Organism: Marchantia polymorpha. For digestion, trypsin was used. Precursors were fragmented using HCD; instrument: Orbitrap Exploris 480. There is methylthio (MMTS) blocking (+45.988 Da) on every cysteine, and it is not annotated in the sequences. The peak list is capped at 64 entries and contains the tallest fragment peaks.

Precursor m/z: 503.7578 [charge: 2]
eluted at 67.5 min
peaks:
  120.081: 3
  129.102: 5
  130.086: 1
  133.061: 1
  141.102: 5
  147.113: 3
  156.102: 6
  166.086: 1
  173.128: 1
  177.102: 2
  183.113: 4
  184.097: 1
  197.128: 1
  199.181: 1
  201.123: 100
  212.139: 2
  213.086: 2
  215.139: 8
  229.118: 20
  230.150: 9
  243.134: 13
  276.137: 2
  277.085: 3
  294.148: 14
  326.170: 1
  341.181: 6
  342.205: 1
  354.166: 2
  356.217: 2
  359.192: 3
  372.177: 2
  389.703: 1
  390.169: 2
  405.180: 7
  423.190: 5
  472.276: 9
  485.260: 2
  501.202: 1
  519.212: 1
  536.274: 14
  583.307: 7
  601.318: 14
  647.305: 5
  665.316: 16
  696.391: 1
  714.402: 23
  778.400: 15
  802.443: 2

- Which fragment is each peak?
  - y1 +K, 147.113
- y2 +M[+15.9949], 294.148
- y3 +E, 423.190
- y4 +L, 536.274
- y5 +E, 665.316
- y6 +I, 778.400
- y6^2, 389.703
- b2 +DI, 229.118
- b3 +I, 342.205
- y1-H2O, 129.102
- y1-NH3, 130.086
- y2-CH4SO, 230.150
- y2-H2O, 276.137
- y3-CH4SO, 359.192
- y3-H2O, 405.180
- y4-CH4SO, 472.276
- y5-CH4SO, 601.318
- y5-H2O, 647.305
- y6-CH4SO, 714.402
- a2, 201.123
- internal IE-CO, 215.139
- internal IE, 243.134
- internal EM[+15.9949], 277.085
- internal ELE-H2O, 354.166
- internal IIE, 356.217
- internal ELE, 372.177
- internal LEM[+15.9949], 390.169
- internal IELE, 485.260
- internal ELEM[+15.9949], 519.212

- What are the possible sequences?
  DIIELEM[+15.9949]K
How sure: 99%
Lower-ranked matches: n/a

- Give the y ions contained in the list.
  y1, y2, y3, y4, y5 and y6.